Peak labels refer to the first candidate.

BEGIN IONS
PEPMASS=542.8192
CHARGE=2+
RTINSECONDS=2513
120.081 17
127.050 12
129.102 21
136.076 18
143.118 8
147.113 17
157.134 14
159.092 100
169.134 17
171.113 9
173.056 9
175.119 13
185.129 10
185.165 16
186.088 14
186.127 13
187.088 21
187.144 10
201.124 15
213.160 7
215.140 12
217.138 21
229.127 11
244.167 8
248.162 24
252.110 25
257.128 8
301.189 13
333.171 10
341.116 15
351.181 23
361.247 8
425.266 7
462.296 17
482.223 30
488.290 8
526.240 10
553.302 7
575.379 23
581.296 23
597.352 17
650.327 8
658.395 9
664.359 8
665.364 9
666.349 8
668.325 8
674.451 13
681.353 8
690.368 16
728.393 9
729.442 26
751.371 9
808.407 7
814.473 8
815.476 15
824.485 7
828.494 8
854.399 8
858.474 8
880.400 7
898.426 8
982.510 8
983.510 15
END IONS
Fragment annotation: {"147.113": "y1 +K", "244.167": "y2 +P", "301.189": "y3 +G", "658.395": "y6 +MLI", "729.442": "y7 +A", "828.494": "y8 +V", "186.088": "b3 +GAG", "257.128": "b4 +A", "129.102": "y1-H2O"}
Suggested sequence: GAGAVAMLIGPK (prob. 0.80); or anything else (prob. 0.20)
Measured neutral mass: 1083.624 Da

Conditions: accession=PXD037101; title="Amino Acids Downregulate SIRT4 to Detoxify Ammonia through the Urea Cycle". The biological material was derived from Mus musculus. Sample details: material: liver; extract: carbamyl-lysine peptide immunoenrichment. enzyme=trypsin. Instrument: Orbitrap Fusion Lumos, HCD.